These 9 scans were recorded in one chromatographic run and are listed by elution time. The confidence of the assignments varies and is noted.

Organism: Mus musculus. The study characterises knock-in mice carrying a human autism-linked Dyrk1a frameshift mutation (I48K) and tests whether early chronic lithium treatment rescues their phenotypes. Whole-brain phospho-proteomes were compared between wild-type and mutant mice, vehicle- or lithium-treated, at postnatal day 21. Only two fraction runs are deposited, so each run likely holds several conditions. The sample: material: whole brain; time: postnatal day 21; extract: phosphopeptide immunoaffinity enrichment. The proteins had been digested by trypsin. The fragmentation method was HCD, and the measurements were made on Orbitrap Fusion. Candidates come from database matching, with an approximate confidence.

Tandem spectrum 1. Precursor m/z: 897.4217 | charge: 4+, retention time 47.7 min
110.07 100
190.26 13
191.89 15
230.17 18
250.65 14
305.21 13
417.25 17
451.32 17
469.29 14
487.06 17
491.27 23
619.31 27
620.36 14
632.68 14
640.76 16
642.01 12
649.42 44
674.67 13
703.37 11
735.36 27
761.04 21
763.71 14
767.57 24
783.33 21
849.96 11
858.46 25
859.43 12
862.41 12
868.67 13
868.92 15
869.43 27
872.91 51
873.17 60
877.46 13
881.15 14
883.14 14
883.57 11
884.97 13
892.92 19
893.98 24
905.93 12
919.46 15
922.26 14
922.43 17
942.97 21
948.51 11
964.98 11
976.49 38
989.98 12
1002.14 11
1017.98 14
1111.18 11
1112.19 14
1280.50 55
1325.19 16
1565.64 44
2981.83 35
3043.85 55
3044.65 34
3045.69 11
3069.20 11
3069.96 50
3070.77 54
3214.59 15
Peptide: (tmtpro)-MK(tmtpro)S(ph)SSSVTTSEAHPSTPC(cam)SSDDSDLER, 65% / (tmtpro)-MK(tmtpro)SS(ph)SSVTTSEAHPSTPC(cam)SSDDSDLER, 5% / (tmtpro)-MK(tmtpro)SSS(ph)SVTTSEAHPSTPC(cam)SSDDSDLER, 5% / (tmtpro)-MK(tmtpro)SSSS(ph)VTTSEAHPSTPC(cam)SSDDSDLER, 5%
Localization is not certain.
Source protein: Vasodilator-stimulated phosphoprotein (Vasp, P70460)
Assignments under the best match:
imm H: 110.07
parent-H3PO4 4+ M+1: 873.17
y11: 1280.50
parent-H3PO4 4+: 872.91
y14: 1565.64
y5: 619.31
b11-H3PO4 2+: 858.46
b12-H3PO4 2+: 893.98
b12 2+: 942.97
y14 2+: 783.33
parent-H2O 4+: 892.92
y3: 417.25
y11 2+: 640.76
b3-H3PO4 2+: 469.29
tag ion: 305.21
b13 3+: 674.67

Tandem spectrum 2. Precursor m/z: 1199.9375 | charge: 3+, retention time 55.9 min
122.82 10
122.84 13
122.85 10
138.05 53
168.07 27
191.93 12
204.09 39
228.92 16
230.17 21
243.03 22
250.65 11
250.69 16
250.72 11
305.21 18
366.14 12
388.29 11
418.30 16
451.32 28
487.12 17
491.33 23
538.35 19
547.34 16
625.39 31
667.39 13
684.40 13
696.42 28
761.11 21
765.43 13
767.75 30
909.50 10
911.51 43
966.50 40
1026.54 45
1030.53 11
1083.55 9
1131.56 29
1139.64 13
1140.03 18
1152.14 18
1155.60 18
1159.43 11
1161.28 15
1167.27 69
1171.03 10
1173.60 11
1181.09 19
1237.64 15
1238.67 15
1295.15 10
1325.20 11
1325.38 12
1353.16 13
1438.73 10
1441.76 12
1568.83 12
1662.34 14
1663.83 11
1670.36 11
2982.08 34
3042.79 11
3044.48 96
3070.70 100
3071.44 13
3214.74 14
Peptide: (tmtpro)-LEHS(ph)K(tmtpro)ESQESADQSDVIDSQASSK(tmtpro), 45% / (tmtpro)-LEHSK(tmtpro)ES(ph)QESADQSDVIDSQASSK(tmtpro), 45% / (tmtpro)-LEHSK(tmtpro)ESQES(ph)ADQSDVIDSQASSK(tmtpro), 5%
Localization is not certain.
Source protein: Osteopontin (Spp1, P10923)
Assignments under the best match:
parent-H3PO4 3+: 1167.27
y7: 1026.54
y6: 911.51
b12-H3PO4 2+: 966.50
y3: 625.39
b15-H3PO4 2+: 1131.56
y1: 451.32
y4: 696.42
y2: 538.35
b16-H3PO4 2+: 1181.09
tag ion: 305.21
b2: 547.34
b1: 418.30
b17-H3PO4 2+: 1237.64
b8-H3PO4 2+: 765.43
y8: 1139.64
b3: 684.40
y12: 1568.83
b13-H3PO4 2+: 1030.53
b18-H3PO4 2+: 1295.15

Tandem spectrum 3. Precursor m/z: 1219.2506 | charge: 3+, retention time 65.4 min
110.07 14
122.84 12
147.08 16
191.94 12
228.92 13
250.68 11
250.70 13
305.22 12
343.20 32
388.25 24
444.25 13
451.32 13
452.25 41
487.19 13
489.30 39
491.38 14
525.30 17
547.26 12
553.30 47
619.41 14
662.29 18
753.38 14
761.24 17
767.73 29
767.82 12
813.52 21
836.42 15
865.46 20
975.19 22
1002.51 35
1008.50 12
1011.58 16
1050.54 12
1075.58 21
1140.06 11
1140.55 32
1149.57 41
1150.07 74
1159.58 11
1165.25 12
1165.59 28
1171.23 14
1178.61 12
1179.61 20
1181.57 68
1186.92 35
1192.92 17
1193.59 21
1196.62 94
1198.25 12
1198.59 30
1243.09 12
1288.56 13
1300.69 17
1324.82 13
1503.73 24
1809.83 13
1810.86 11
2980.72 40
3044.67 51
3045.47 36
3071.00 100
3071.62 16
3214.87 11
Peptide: (tmtpro)-M(ox)TPPGGTLPGAEDVYGGSRDT(ph)PPHHGVQTPVQ, 90%
Theoretical neutral mass: 3654.7099 Da
Source protein: POU domain, class 3, transcription factor 2 (Pou3f2, P31360)
Order taken from the database: P3-L8, P9-A11, E12-D20, H25-Q28, P30-V31
Assignments:
y11: 1196.62
b21-H3PO4 2+: 1181.57
b2: 553.30
b1: 452.25
b2-CH4SO: 489.30
y9: 1002.51
y3: 343.20
b8: 1075.58
y8: 865.46
a2: 525.30
b11: 1300.69
y1: 147.08
b8-CH4SO: 1011.58
imm H: 110.07
y4: 444.25
tag ion: 305.22
y11-H2O: 1178.61
b20 2+: 1140.06

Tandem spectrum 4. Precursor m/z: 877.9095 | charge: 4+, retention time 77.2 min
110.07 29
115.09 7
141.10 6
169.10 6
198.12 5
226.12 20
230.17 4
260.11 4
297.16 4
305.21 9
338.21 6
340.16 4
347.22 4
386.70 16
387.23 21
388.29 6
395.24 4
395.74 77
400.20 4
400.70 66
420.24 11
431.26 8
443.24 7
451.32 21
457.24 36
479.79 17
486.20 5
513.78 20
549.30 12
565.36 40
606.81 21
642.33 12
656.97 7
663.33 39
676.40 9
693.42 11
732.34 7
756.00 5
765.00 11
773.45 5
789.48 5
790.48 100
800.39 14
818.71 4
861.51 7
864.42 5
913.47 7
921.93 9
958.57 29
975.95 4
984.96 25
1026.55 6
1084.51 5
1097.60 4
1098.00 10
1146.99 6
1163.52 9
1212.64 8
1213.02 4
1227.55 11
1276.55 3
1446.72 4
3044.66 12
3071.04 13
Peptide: (tmtpro)-NGADHLLADAYSGHDGS(ph)PEMQPAPQNK(tmtpro), 30% / (tmtpro)-NGADHLLADAY(ph)SGHDGSPEMQPAPQNK(tmtpro), 20% / (tmtpro)-NGADHLLADAYS(ph)GHDGSPEMQPAPQNK(tmtpro), 10%
Localization is not certain.
Assignments under the best match:
y4: 790.48
y4 2+: 395.74
y2: 565.36
y6: 958.57
imm H: 110.07
y1: 451.32
y4-NH3 2+: 387.23
QP internal: 226.12
y6 2+: 479.79
y3: 693.42
tag ion: 305.21
y3-NH3: 676.40
y5 2+: 431.26
y5: 861.51
PA internal: 169.10
PA-CO internal: 141.10
PEMQ internal: 486.20
QP-CO internal: 198.12
y4-NH3: 773.45
y3 2+: 347.22
QPA internal: 297.16
PQN internal: 340.16
MQ internal: 260.11

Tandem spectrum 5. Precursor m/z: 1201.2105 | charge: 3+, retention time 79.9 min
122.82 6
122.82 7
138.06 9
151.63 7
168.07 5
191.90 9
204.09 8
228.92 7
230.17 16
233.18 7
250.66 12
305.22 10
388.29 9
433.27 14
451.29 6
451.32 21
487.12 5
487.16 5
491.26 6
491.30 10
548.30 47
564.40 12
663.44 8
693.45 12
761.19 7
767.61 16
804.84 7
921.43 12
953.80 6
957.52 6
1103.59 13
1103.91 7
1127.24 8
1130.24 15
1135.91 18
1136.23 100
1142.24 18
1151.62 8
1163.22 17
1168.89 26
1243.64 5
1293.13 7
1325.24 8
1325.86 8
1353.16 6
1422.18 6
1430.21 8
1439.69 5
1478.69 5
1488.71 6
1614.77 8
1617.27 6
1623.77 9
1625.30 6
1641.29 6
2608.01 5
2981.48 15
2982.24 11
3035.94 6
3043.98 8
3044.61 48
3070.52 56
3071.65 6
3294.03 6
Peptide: (tmtpro)-QNGSNDS(ph)DRYS(ph)DNDEDSK(tmtpro)IELK(tmtpro), 40% / (tmtpro)-QNGS(ph)NDSDRYS(ph)DNDEDSK(tmtpro)IELK(tmtpro), 35% / (tmtpro)-QNGS(ph)NDS(ph)DRYSDNDEDSK(tmtpro)IELK(tmtpro), 5%
Localization is not certain.
Source protein: Lamina-associated polypeptide 2, isoforms beta/delta/epsilon/gamma (Tmpo, Q61029)
Assignments under the best match:
y1: 451.32
b1: 433.27
y3: 693.45
y2: 564.40
tag ion: 305.22
y14-H3PO4 2+: 1151.62
y6 2+: 663.44
y6: 1325.86
y11 2+: 957.52

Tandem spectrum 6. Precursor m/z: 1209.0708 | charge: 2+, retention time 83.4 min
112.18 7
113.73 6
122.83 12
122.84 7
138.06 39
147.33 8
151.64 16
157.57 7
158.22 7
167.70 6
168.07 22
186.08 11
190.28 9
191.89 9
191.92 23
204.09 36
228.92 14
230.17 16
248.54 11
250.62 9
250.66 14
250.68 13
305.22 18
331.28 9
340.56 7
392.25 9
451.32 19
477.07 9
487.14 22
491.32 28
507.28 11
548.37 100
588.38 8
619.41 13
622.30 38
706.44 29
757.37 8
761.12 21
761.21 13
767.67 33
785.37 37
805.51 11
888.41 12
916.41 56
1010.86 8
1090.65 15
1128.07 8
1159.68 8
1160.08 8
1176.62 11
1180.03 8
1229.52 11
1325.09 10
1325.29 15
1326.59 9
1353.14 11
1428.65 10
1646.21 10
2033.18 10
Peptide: (tmtpro)-SDDYMPM(ox)S(ph)PTSVSAPK(tmtpro), 98%
Theoretical neutral mass: 2416.1189 Da
Source protein: Insulin receptor substrate 2 (Irs2, P81122)
Order taken from the database: P6-S8, P9-S11
Assignments:
y2: 548.37
b5: 916.41
b3: 622.30
b4: 785.37
y4: 706.44
y1: 451.32
tag ion: 305.22
y8: 1090.65
y3: 619.41
a5: 888.41
b2: 507.28
y5: 805.51
b8-H3PO4: 1229.52
b1: 392.25
parent-H3PO4 2+: 1160.08
a4: 757.37

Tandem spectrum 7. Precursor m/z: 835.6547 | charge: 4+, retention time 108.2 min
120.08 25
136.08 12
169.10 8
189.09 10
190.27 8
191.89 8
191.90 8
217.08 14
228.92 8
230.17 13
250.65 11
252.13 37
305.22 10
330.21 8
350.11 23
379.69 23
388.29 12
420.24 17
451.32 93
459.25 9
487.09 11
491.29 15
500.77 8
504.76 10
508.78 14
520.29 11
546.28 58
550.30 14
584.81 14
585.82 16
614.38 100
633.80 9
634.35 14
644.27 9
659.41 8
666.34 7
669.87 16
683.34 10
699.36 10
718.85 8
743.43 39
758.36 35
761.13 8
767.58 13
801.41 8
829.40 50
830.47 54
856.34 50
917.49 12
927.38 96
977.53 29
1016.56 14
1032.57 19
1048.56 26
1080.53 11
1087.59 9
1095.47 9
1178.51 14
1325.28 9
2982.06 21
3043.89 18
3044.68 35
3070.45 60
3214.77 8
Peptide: (tmtpro)-DGS(ph)PDAPAT(ph)PEK(tmtpro)EEVAFSEYK(tmtpro), 99%
Theoretical neutral mass: 3338.5818 Da
Source protein: Microtubule-associated protein 2 (Map2, P20357)
Order taken from the database: G2-S3, P4-D5, P7-A8, P10-V15, F17-S18
Assignments:
y2: 614.38
b6: 927.38
y1: 451.32
b3-H3PO4: 546.28
b5: 856.34
b6-H3PO4: 829.40
y3: 743.43
b5-H3PO4: 758.36
y5: 977.53
y6: 1048.56
imm F: 120.08
PAT(ph) internal: 350.11
y12 2+: 1032.57
b1: 420.24
PEK(tmtpro)EEV internal: 1016.56
b9-H3PO4: 1178.51
SE internal: 217.08
PEK(tmtpro)EE internal: 917.49
imm Y: 136.08
SE-CO internal: 189.09
tag ion: 305.22
b2-H2O: 459.25
b8: 1095.47
b3: 644.27
AP internal: 169.10
PEK(tmtpro) internal: 659.41

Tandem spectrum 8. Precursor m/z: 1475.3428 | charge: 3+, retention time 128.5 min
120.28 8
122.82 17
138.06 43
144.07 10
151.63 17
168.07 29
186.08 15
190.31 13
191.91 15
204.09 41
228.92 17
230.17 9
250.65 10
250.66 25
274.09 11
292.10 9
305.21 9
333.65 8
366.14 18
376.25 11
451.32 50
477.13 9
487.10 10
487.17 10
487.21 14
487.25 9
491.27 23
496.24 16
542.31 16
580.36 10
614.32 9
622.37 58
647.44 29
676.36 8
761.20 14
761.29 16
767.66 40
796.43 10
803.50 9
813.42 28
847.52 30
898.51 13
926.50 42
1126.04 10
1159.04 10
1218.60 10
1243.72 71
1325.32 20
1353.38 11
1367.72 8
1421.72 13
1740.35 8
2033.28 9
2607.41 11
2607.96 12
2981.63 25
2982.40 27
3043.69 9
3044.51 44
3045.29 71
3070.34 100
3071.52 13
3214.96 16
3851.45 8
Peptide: (tmtpro)-AQGDHLPPVSDPFDNNNQIAYVDQSDS(ph)VDSS(ph)PVK(tmtpro), 40% / (tmtpro)-AQGDHLPPVSDPFDNNNQIAYVDQS(ph)DSVDSS(ph)PVK(tmtpro), 30% / (tmtpro)-AQGDHLPPVSDPFDNNNQIAY(ph)VDQSDSVDSS(ph)PVK(tmtpro), 10%
Localization is not certain.
Assignments under the best match:
y1: 451.32
b6: 926.50
y3: 647.44
b5: 813.42
a6: 898.51
b11: 1421.72
b1: 376.25
y4-H2O: 796.43
b18 2+: 1126.04
tag ion: 305.21
y5-H3PO4: 803.50
b4: 676.36

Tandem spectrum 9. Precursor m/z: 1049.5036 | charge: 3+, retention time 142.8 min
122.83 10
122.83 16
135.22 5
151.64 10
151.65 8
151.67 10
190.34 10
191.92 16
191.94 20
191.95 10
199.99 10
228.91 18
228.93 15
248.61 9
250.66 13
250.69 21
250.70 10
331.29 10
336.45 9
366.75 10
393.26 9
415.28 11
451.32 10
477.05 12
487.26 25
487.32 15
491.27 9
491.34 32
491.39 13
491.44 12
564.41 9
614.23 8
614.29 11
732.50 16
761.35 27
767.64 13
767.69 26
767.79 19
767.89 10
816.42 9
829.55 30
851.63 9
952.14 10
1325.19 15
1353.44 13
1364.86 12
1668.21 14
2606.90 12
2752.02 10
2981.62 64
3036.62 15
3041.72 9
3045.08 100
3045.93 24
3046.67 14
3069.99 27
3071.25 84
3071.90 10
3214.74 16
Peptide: (tmtpro)-S(ph)PS(ph)DISSDVSIQMTQNYPPAIK(tmtpro), 10% / (tmtpro)-SPSDIS(ph)S(ph)DVSIQMTQNYPPAIK(tmtpro), 5% / (tmtpro)-S(ph)PSDIS(ph)SDVSIQMTQNYPPAIK(tmtpro), 5% / (tmtpro)-S(ph)PSDISS(ph)DVSIQMTQNYPPAIK(tmtpro), 5%
Localization is not certain.
Assignments under the best match:
y5: 829.55
y4: 732.50
y5 2+: 415.28
y4 2+: 366.75
y1: 451.32
y2: 564.41